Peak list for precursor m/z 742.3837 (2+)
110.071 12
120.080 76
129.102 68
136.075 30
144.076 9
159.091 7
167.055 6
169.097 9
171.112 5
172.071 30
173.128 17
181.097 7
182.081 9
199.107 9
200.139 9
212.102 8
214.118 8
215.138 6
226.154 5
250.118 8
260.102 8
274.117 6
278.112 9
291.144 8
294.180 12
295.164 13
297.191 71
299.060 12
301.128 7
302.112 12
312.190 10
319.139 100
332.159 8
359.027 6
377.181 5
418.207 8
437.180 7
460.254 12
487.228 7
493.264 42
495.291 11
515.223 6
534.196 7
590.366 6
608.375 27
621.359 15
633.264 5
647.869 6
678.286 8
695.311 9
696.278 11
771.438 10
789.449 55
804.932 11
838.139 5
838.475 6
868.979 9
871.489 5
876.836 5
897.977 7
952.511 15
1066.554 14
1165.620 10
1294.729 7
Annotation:
182.081: y1
295.164: y2
493.264: y4
621.359: y5
789.449: y7
952.511: y8
1066.554: y9
1165.620: y10
172.071: b2
319.139: b3
418.207: b4
695.311: b6
771.438: y7-18
301.128: b3-18
302.112: b3-17
515.223: b5-17
678.286: b6-17
144.076: a2
291.144: a3
169.097: int(PA)
171.112: int(PT-28)
181.097: int(PT-18)
199.107: int(PT)
200.139: int(AK)
214.118: int(VN)
215.138: int(TL)
226.154: int(KP)
250.118: int(NY-28)
278.112: int(NY)
294.180: int(PTL-18)
297.191: int(PAK)
312.190: int(PTL)
332.159: int(YPA)
377.181: int(VNY)
460.254: int(YPAK)
495.291: int(PAKPT)
608.375: int(PAKPTL)
120.080: imm. F
136.075: imm. Y
Ranked matches: {"NGFVNYPAKPTLY": "99%"}
Modifications: none; Molecular formula: C71H102N16O19; Calculated mass: 1482.7507 Da; Matched intensity: 74%; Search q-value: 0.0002; Measured neutral mass: 1482.753 Da

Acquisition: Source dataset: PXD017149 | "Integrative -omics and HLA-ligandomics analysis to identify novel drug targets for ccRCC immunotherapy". The biological source of the sample is Homo sapiens. HLA ligandomics of clear cell renal cell carcinoma tumors, paired non-tumor kidney tissue and benign tissues was used to find tumor-exclusive HLA-presented peptides. These were intersected with ccRCC-enriched pathway genes from transcriptomics to propose immunotherapy targets. Experimental condition: material: tumor tissue; clinical group: clear cell renal cell carcinoma; extract: HLA class II peptides (Tü39 and L243 immunoprecipitation). The samples were not digested with a protease. Run on LTQ Orbitrap, fragmented with HCD.